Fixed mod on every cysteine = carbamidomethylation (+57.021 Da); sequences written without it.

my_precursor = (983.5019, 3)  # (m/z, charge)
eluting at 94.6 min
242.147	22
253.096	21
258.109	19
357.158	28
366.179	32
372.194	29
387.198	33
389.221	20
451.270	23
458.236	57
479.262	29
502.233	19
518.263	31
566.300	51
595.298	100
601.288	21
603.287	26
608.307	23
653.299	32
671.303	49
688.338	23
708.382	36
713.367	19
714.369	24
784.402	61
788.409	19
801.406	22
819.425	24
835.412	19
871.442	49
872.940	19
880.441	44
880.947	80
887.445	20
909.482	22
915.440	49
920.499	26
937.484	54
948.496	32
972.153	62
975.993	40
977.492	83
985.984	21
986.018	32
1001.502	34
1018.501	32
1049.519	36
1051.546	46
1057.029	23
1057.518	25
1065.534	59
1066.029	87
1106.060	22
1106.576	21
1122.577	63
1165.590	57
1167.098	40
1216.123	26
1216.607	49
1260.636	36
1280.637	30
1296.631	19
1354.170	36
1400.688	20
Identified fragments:
595.298,y5
1066.029,y18++ isotope
977.492,parent-H2O+++
880.947,y15++ isotope
1065.534,y18++
458.236,y4
1165.590,y20++
566.300,y9++
871.442,y7
880.441,y15++
708.382,y6
1354.170,y23++
1260.636,y10
1001.502,y17++
387.198,y3
1018.501,y8
518.263,b4
1280.637,y22++
372.194,b3-NH3
1216.123,y21++
819.425,b7
1057.029,y18-NH3++
801.406,b7-H2O
242.147,b2
389.221,b3
258.109,internal QE
Peptide: QLFETSLQELGQQSVEIFYLHAPDR
Certainty: 99%
Competing matches: -
Mods: none | Elemental formula: C133H202N34O42 | Backbone bonds with an ion: 15 of 24 | Measured neutral mass: 2947.484 Da
Apparently also in the isolation window: HDIISFAMPYMIQIMR, 2+, precursor 983.49. Ions: b3 366.179, b4 479.262, b7 784.402, b8 915.440, y8 1051.546, y11 1400.688

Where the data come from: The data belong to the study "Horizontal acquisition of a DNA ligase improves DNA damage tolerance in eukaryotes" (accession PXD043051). Organism(s): Adineta vaga. Sample conditions: material: whole animal soluble protein extract. Cleavage enzyme: trypsin. Data acquired on timsTOF Pro.